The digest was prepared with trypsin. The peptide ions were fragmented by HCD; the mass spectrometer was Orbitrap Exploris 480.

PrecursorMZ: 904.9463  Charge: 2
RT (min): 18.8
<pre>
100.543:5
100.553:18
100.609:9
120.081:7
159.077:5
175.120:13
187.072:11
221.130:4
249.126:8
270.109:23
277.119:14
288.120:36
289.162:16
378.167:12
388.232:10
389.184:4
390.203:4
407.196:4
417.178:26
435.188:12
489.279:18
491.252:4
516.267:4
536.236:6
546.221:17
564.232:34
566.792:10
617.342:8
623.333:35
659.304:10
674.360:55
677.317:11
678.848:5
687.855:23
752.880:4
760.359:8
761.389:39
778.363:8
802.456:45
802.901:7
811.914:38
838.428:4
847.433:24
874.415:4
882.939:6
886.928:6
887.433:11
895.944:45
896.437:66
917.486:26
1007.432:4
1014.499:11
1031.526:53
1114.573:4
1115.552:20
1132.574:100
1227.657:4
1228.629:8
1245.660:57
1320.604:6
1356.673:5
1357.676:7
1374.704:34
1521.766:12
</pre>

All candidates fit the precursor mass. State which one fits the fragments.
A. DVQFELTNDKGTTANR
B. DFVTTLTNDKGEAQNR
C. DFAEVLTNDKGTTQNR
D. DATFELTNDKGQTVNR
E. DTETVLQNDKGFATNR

D
Matched b and y ions stand at 3 for A, 3 for B, 3 for C, 28 for D and 4 for E.

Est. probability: 99%
Ion assignments: 175.120: y(1); 289.162: y(2); 388.232: y(3); 489.279: y(4); 617.342: y(5); 674.360: y(6); 802.456: y(7); 917.486: y(8); 1031.526: y(9); 516.267: y(9)^2; 1132.574: y(10); 566.792: y(10)^2; 1245.660: y(11); 623.333: y(11)^2; 1374.704: y(12); 687.855: y(12)^2; 1521.766: y(13); 761.389: y(13)^2; 811.914: y(14)^2; 847.433: y(15)^2; 187.072: b(2); 288.120: b(3); 435.188: b(4); 564.232: b(5); 677.317: b(6); 778.363: b(7); 1007.432: b(9); 1320.604: b(12); 1014.499: y(9)-17; 1114.573: y(10)-18; 1115.552: y(10)-17; 1227.657: y(11)-18; 1228.629: y(11)-17; 1357.676: y(12)-17; 678.848: y(12)-18^2; 752.880: y(13)-17^2; 802.901: y(14)-18^2; 838.428: y(15)-18^2; 270.109: b(3)-18; 417.178: b(4)-18; 546.221: b(5)-18; 659.304: b(6)-18; 760.359: b(7)-18; 159.077: a(2); 407.196: a(4); 536.236: a(5); 895.944: precursor-18^2; 896.437: precursor-17^2; 221.130: internal TF-28; 249.126: internal TF; 277.119: internal FE; 378.167: internal TFE; 390.203: internal FEL; 491.252: internal TFEL; 120.081: immonium F